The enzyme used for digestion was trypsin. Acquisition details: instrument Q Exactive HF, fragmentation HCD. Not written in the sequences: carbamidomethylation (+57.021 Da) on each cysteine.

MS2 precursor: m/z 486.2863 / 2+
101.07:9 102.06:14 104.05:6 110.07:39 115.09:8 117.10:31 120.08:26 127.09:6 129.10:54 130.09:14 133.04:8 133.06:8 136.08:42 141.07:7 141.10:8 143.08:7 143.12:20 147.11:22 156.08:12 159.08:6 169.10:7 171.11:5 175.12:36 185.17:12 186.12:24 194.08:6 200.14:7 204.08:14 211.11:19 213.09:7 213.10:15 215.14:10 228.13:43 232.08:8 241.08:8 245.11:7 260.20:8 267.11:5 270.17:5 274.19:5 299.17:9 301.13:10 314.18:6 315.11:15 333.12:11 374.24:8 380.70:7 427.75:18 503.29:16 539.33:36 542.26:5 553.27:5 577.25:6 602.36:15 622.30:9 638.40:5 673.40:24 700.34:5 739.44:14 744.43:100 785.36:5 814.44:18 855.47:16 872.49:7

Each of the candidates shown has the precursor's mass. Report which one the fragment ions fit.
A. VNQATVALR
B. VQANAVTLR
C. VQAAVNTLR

Choose C, VQAAVNTLR.

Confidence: 99%
Annotation: imm. Q (101.07); y1+ (175.12); a2+ (200.14); b2-NH3+ (211.11); b2+ (228.13); b3+ (299.17); y8-H2O++ (427.75); y4+ (503.29); y5+ (602.36); y6+ (673.40); y7+ (744.43); y8-NH3+ (855.47); y8+ (872.49)